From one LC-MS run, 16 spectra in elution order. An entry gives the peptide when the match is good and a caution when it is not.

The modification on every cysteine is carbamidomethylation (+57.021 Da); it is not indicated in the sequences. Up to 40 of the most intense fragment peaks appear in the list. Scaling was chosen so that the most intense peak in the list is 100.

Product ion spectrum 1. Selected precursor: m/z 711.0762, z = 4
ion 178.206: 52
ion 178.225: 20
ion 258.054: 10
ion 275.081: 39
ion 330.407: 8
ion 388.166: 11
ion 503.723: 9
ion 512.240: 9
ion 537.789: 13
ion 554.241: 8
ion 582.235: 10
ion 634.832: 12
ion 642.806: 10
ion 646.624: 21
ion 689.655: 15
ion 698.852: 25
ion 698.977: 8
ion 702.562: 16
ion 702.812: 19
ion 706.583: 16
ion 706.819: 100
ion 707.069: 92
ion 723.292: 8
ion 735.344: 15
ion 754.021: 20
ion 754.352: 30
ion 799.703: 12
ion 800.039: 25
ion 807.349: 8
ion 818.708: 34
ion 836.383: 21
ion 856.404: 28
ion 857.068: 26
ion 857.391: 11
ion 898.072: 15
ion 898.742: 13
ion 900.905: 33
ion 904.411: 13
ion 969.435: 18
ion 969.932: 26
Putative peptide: CNLGHGHKHECDQGHGHQRGHGLGR
Match probability: 0.90
Ions assigned: 258.054 -> b2-NH3+, 275.081 -> b2+, 388.166 -> b3+, 512.240 -> b9-H2O++, 537.789 -> y10++, 634.832 -> y12++, 646.624 -> y17+++, 698.852 -> y13++, 706.819 -> parent-NH3++++, 707.069 -> parent-NH3++++ 13C, 723.292 -> b12++, 754.021 -> y20+++, 754.352 -> y20+++ 13C, 799.703 -> y21+++, 800.039 -> y21+++ 13C, 818.708 -> y22+++, 836.383 -> y15++, 856.404 -> y23+++, 900.905 -> y16++, 904.411 -> b8+, 969.435 -> y17++, 969.932 -> y17++ 13C

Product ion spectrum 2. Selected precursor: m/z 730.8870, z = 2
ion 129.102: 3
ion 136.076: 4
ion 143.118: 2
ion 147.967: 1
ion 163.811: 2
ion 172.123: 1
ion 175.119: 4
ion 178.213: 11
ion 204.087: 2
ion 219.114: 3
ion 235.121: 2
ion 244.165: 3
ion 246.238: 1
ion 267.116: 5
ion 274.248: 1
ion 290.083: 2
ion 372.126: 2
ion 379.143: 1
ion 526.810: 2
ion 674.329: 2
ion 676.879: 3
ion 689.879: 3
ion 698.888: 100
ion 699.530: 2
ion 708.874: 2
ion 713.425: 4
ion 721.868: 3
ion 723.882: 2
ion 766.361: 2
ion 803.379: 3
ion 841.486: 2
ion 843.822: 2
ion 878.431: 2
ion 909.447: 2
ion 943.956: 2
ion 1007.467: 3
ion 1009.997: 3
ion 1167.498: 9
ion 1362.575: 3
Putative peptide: TSAGM(ox)RQPQLISR
Match probability: 0.90
Ions assigned: 175.119 -> y1+, 698.888 -> parent-CH4SO++, 713.425 -> y6+, 721.868 -> parent-H2O++, 841.486 -> y7+

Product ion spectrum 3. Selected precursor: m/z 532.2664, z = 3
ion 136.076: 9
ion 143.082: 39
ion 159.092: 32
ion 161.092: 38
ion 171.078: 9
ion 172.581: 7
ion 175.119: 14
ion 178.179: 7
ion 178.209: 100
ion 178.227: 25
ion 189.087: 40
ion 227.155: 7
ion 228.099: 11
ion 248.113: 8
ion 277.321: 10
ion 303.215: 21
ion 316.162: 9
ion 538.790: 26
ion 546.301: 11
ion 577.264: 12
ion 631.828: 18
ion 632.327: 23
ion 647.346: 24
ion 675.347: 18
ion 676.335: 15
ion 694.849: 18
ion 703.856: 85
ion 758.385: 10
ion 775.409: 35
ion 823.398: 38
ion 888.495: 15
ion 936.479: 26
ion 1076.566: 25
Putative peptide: STGSWSTLQTQDRK
Match probability: 0.99
Ions assigned: 159.092 -> imm. W, 161.092 -> a2+, 171.078 -> b2-H2O+, 189.087 -> b2+, 228.099 -> b3-H2O+, 303.215 -> y2+, 538.790 -> y9++, 546.301 -> y4+, 631.828 -> y10++, 632.327 -> y10++ 13C, 647.346 -> y5+, 675.347 -> y11++, 694.849 -> y12-H2O++, 703.856 -> y12++, 758.385 -> y6-NH3+, 775.409 -> y6+, 888.495 -> y7+, 1076.566 -> y9+

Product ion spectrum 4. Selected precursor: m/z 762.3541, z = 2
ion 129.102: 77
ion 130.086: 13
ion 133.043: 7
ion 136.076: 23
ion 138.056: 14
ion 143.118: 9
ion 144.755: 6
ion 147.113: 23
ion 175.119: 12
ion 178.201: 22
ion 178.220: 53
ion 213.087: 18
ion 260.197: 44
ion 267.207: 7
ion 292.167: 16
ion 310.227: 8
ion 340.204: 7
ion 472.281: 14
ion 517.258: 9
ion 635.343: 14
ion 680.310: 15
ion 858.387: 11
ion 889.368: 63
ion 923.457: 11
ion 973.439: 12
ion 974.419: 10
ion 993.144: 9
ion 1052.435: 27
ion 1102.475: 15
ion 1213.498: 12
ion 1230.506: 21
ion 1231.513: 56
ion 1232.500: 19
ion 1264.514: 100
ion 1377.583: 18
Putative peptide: CSLRPCDYPDIK
Match probability: 0.90
Ions assigned: 129.102 -> y1-H2O+, 130.086 -> y1-NH3+, 133.043 -> a1+, 136.076 -> imm. Y, 147.113 -> y1+, 213.087 -> internal-PD, 260.197 -> y2+, 472.281 -> y4+, 517.258 -> b4+, 635.343 -> y5+, 889.368 -> b7+, 1052.435 -> b8+, 1264.514 -> b10+

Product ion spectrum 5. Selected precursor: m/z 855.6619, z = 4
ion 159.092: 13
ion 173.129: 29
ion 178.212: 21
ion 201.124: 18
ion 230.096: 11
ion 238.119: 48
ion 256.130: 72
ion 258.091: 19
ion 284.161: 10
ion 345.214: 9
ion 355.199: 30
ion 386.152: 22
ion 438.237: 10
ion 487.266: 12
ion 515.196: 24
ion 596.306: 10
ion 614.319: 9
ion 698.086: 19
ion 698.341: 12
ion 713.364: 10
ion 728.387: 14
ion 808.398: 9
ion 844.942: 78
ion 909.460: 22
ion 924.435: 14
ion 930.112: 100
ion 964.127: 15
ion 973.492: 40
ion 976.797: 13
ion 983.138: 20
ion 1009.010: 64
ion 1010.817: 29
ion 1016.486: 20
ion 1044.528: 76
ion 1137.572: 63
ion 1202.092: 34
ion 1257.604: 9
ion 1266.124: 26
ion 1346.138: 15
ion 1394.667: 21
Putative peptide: ATTVTGTPCQEWAAQEPHSHRIFTPETNPR
Match probability: 0.90
Ions assigned: 159.092 -> imm. W, 173.129 -> internal-TV-CO, 201.124 -> internal-TV, 230.096 -> internal-PC-CO, 256.130 -> b3-H2O+, 258.091 -> internal-PC, 355.199 -> b4-H2O+, 386.152 -> internal-PCQ, 487.266 -> y4+, 515.196 -> internal-PCQE, 614.319 -> b7-H2O+, 713.364 -> y6+, 844.942 -> y14++, 909.460 -> y15++, 930.112 -> y23+++, 973.492 -> y16++, 1009.010 -> y17++, 1016.486 -> y26+++, 1044.528 -> y18++, 1137.572 -> y19++, 1202.092 -> y20++, 1257.604 -> y21-NH3++, 1266.124 -> y21++, 1346.138 -> y22++, 1394.667 -> y23++

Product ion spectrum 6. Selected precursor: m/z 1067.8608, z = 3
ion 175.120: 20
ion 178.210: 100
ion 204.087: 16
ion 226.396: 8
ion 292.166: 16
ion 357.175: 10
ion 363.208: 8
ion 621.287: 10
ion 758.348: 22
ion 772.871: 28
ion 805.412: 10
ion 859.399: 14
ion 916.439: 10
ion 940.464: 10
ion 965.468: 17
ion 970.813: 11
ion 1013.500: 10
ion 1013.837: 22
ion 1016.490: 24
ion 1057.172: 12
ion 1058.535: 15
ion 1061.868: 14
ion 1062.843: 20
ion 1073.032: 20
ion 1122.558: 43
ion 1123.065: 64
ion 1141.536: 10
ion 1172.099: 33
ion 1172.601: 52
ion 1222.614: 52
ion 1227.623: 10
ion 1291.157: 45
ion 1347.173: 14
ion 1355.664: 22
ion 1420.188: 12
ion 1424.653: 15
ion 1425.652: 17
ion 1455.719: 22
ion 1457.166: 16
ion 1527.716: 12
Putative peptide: YKAEEHTVVLTVTGEPCHFPFQYHRR
Match probability: 0.90
Ions assigned: 175.120 -> y1+, 292.166 -> b2+, 363.208 -> b3+, 621.287 -> b5+, 758.348 -> b6+, 772.871 -> y11++, 859.399 -> b7+, 916.439 -> y14++, 940.464 -> b8-H2O+, 970.813 -> y24+++, 1016.490 -> y16++, 1061.868 -> parent-H2O+++, 1073.032 -> y17++, 1122.558 -> y18++, 1123.065 -> y18++ 13C, 1172.099 -> y19++, 1172.601 -> y19++ 13C, 1222.614 -> y20++, 1291.157 -> y21++, 1347.173 -> y22-NH3++, 1355.664 -> y22++, 1420.188 -> y23++, 1455.719 -> y24++, 1527.716 -> y11-NH3+

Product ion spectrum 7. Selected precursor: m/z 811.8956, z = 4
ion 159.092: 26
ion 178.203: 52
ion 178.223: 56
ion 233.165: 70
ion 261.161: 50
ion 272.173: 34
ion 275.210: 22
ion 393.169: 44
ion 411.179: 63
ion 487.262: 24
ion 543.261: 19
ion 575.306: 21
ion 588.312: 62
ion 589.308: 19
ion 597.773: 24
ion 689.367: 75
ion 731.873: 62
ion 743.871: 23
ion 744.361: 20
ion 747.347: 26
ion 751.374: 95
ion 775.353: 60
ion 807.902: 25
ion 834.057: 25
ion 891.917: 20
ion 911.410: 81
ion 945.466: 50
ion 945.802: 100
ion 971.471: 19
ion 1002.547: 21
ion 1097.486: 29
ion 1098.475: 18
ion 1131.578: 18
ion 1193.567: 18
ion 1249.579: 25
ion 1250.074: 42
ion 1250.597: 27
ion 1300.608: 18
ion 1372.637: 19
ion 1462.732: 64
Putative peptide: WSHPPSCIKTDCLSLPSFENAKPMGEKK
Match probability: 0.60
Other possibilities: something else (0.40)
Ions assigned: 159.092 -> imm. W, 275.210 -> y2+, 393.169 -> b3-H2O+, 411.179 -> b3+, 543.261 -> internal-PMGEK, 689.367 -> y6+, 731.873 -> y13++, 891.917 -> b15++, 945.466 -> y25+++, 945.802 -> y25+++ 13C, 1002.547 -> y9+, 1131.578 -> y10+, 1462.732 -> y13+

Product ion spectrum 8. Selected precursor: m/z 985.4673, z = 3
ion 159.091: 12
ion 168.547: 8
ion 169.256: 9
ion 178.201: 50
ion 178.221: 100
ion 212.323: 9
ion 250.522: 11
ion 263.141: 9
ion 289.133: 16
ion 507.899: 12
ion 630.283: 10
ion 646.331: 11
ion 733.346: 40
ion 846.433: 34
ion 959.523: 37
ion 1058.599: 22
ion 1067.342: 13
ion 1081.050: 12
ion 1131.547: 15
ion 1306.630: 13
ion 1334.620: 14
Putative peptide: CKSWMTPCPEEKAQYVLISPEASSR
Match probability: 0.90
Ions assigned: 159.091 -> imm. W, 263.141 -> internal-YV, 289.133 -> b2+, 733.346 -> y7+, 846.433 -> y8+, 959.523 -> y9+, 1058.599 -> y10+, 1081.050 -> y19++, 1131.547 -> y20++

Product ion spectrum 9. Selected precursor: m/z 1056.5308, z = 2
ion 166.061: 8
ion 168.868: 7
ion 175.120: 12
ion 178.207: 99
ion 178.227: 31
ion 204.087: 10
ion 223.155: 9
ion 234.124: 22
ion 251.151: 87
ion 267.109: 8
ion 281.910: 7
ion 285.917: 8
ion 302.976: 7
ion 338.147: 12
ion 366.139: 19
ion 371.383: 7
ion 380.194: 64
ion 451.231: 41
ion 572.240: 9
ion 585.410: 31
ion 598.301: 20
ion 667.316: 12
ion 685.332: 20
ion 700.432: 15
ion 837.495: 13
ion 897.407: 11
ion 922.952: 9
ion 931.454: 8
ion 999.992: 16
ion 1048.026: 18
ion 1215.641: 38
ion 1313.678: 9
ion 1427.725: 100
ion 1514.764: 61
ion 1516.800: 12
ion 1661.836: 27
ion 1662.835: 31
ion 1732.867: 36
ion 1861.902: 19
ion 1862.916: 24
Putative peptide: LHEAFSPDSYQHDLALLR
Match probability: 0.99
Ions assigned: 175.120 -> y1+, 223.155 -> a2+, 251.151 -> b2+, 267.109 -> internal-HE, 338.147 -> internal-HEA, 380.194 -> b3+, 451.231 -> b4+, 585.410 -> y5+, 598.301 -> b5+, 667.316 -> b6-H2O+, 685.332 -> b6+, 700.432 -> y6+, 837.495 -> y7+, 897.407 -> b8+, 922.952 -> y16-NH3++, 931.454 -> y16++, 999.992 -> y17++, 1048.026 -> parent-NH3++, 1215.641 -> y10+, 1427.725 -> y12+, 1514.764 -> y13+, 1661.836 -> y14+, 1662.835 -> y14+ 13C, 1732.867 -> y15+, 1861.902 -> y16+, 1862.916 -> y16+ 13C

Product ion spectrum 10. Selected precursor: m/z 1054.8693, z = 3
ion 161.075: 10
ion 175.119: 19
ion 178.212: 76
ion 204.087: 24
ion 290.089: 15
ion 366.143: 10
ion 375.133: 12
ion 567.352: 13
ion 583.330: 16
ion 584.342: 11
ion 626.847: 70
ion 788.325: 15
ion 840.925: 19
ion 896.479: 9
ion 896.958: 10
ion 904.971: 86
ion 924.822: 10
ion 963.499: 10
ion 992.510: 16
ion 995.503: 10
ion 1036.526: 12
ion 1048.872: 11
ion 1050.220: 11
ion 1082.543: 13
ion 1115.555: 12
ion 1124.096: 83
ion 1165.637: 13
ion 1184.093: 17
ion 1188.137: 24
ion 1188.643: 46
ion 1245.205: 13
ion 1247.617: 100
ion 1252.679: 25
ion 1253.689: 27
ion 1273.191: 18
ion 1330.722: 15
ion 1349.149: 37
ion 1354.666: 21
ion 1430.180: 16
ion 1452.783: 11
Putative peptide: GMADQDGLKPIIDKPSEDSPPLEMLGPRR
Match probability: 0.90
Ions assigned: 161.075 -> a2+, 175.119 -> y1+, 375.133 -> b4+, 567.352 -> internal-PIIDK, 583.330 -> y10++, 626.847 -> y11++, 788.325 -> b8+, 840.925 -> y15++, 904.971 -> y16++, 1048.872 -> parent-H2O+++, 1124.096 -> y20++, 1165.637 -> y10+, 1188.137 -> y21++, 1188.643 -> y21++ 13C, 1252.679 -> y11+, 1253.689 -> y11+ 13C, 1273.191 -> y23++, 1330.722 -> y24++, 1354.666 -> b13+

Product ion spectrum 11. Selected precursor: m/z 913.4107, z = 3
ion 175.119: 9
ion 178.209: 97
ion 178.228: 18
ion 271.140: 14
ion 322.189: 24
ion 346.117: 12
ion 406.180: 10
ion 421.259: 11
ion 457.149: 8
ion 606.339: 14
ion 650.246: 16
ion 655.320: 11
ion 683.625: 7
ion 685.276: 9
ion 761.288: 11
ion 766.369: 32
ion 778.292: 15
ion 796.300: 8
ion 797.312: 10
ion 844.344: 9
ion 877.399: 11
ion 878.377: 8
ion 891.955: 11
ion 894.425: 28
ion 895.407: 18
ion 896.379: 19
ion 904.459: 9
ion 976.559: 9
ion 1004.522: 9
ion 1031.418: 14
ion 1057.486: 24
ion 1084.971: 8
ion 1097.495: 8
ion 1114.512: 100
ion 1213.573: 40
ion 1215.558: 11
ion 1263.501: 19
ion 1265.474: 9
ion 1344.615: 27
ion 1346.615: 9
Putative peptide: AAQAQGQSCEYSLMVGYQCGQVFR
Match probability: 0.99
Ions assigned: 175.119 -> y1+, 271.140 -> b3+, 322.189 -> y2+, 346.117 -> internal-QCG, 421.259 -> y3+, 606.339 -> y5+, 655.320 -> b7+, 766.369 -> y6+, 877.399 -> y7-NH3+, 894.425 -> y7+, 1031.418 -> b10+, 1057.486 -> y8+, 1097.495 -> y9-NH3+, 1114.512 -> y9+, 1213.573 -> y10+, 1263.501 -> b12-H2O+, 1344.615 -> y11+

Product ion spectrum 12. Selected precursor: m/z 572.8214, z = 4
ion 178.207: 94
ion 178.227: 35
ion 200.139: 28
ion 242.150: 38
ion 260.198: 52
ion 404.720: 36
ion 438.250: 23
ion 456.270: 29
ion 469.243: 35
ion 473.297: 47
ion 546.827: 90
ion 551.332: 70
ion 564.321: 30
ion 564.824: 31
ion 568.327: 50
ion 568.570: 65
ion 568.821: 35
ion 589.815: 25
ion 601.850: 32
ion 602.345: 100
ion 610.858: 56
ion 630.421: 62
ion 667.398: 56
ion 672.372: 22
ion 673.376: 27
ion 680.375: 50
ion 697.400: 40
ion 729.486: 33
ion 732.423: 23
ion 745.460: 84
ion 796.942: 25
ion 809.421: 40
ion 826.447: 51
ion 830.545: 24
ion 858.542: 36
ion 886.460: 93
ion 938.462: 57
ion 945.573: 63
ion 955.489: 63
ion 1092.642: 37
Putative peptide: QIRGLEEELQFSLGSKINVK
Match probability: 0.90
Ions assigned: 242.150 -> b2+, 404.720 -> b7-H2O++, 438.250 -> b4-NH3+, 469.243 -> b8-H2O++, 473.297 -> y9++, 546.827 -> y10++, 551.332 -> b5-NH3+, 568.327 -> parent-H2O++++, 568.570 -> parent-NH3++++, 568.821 -> parent-NH3++++ 13C, 589.815 -> b10-H2O++, 601.850 -> y11-H2O++, 602.345 -> y11-NH3++, 610.858 -> y11++, 667.398 -> y12++, 680.375 -> b6-NH3+, 697.400 -> b6+, 745.460 -> y7+, 809.421 -> b7-NH3+, 826.447 -> b7+, 858.542 -> y8+, 938.462 -> b8-NH3+, 945.573 -> y9+, 955.489 -> b8+, 1092.642 -> y10+

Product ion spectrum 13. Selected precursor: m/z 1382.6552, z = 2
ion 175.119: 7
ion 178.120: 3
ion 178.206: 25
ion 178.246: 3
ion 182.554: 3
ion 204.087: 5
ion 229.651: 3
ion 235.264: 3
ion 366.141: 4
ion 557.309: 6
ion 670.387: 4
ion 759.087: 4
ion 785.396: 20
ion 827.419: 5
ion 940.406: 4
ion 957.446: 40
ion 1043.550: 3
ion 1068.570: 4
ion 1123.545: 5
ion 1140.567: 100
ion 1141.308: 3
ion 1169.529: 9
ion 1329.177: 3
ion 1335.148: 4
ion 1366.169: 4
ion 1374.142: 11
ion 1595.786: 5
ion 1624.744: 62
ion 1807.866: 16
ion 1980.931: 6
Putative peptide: GRTLEIPGNSDPNMIPDGDFNSYVR
Match probability: 0.90
Ions assigned: 175.119 -> y1+, 557.309 -> b5+, 670.387 -> b6+, 785.396 -> y6+, 957.446 -> y8+, 1123.545 -> b11-NH3+, 1140.567 -> b11+, 1169.529 -> y10+, 1374.142 -> parent-NH3++, 1595.786 -> b15+, 1624.744 -> y14+, 1807.866 -> b17+

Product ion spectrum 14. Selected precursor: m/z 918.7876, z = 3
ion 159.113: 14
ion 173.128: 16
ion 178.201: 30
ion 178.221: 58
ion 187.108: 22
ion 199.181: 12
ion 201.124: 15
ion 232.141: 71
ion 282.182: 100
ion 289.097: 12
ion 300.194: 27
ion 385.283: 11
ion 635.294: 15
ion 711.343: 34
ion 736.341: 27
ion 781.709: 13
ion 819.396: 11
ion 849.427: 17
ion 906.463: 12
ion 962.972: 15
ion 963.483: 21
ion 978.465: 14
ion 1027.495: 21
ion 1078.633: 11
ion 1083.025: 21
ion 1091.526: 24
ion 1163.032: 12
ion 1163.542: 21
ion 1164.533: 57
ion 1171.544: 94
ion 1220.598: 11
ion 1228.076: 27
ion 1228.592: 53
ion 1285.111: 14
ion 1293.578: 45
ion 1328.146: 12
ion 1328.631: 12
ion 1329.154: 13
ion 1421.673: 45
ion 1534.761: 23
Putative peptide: VSLLCQENYLIKEGEEITCKDGR
Match probability: 0.99
Ions assigned: 159.113 -> a2+, 173.128 -> internal-SL-CO, 187.108 -> b2+, 201.124 -> internal-SL, 232.141 -> y2+, 282.182 -> b3-H2O+, 289.097 -> internal-CQ, 300.194 -> b3+, 635.294 -> y5+, 711.343 -> y12++, 736.341 -> y6+, 849.427 -> y7+, 962.972 -> y16++, 978.465 -> y8+, 1027.495 -> y17++, 1083.025 -> y18-NH3++, 1091.526 -> y18++, 1163.032 -> y19-NH3++, 1163.542 -> y19-NH3++ 13C, 1164.533 -> y10+, 1171.544 -> y19++, 1220.598 -> b10+, 1228.076 -> y20++, 1293.578 -> y11+, 1328.146 -> y22++, 1421.673 -> y12+, 1534.761 -> y13+

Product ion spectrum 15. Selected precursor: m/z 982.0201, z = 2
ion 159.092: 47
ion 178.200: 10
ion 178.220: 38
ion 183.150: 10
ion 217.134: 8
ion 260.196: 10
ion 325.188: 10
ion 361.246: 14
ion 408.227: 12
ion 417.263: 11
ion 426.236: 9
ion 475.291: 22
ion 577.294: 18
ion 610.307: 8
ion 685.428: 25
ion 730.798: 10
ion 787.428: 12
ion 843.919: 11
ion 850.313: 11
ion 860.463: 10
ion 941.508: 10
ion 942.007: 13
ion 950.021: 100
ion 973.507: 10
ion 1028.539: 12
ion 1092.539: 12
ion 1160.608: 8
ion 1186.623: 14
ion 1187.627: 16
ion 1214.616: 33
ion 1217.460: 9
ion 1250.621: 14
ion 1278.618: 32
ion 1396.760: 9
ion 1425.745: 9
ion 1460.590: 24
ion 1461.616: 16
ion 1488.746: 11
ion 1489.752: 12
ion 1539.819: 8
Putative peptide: RFICPLTGM(ox)WPINTLK
Match probability: 0.99
Ions assigned: 159.092 -> imm. W, 260.196 -> y2+, 325.188 -> internal-PIN, 361.246 -> y3+, 417.263 -> b3+, 426.236 -> internal-PINT, 475.291 -> y4+, 577.294 -> b4+, 685.428 -> y6+, 787.428 -> b6+, 843.919 -> b14-NH3++, 950.021 -> parent-CH4SO++, 973.507 -> parent-NH3++, 1028.539 -> b9-CH4SO+, 1092.539 -> b9+, 1214.616 -> b10-CH4SO+, 1250.621 -> a10+, 1278.618 -> b10+, 1488.746 -> b12+, 1489.752 -> b12+ 13C

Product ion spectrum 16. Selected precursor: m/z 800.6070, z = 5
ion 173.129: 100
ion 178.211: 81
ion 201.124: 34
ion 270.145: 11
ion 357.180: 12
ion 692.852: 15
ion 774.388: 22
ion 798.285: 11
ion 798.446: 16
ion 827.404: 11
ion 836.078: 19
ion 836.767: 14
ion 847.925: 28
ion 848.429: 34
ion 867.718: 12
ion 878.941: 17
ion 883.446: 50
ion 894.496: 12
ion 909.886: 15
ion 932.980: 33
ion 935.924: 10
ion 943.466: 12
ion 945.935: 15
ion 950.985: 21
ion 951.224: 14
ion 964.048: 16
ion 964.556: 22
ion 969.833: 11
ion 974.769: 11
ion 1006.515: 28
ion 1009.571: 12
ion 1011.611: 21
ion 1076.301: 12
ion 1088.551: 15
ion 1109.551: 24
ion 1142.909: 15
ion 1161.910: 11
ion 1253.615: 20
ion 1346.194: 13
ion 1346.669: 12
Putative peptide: TVTSVSVFVDHHLAPSFYFVAFYYHGDRPVANSLR
Match probability: 0.60
Other possibilities: something else (0.40)
Ions assigned: 173.129 -> a2+, 201.124 -> b2+, 692.852 -> y12++, 774.388 -> y13++, 836.078 -> y21+++, 847.925 -> y14++, 848.429 -> y14++ 13C, 883.446 -> y15++, 932.980 -> y16++, 1006.515 -> y17++, 1009.571 -> y9-H2O+, 1253.615 -> y21++

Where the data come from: Taxon: Macaca mulatta. Experimental condition: material: depleted plasma; health: cortical injury of primary motor cortex; time: 14 days after injury (before second infusion). The sample was digested using trypsin. Instrument: Orbitrap Fusion Lumos; fragmentation: HCD.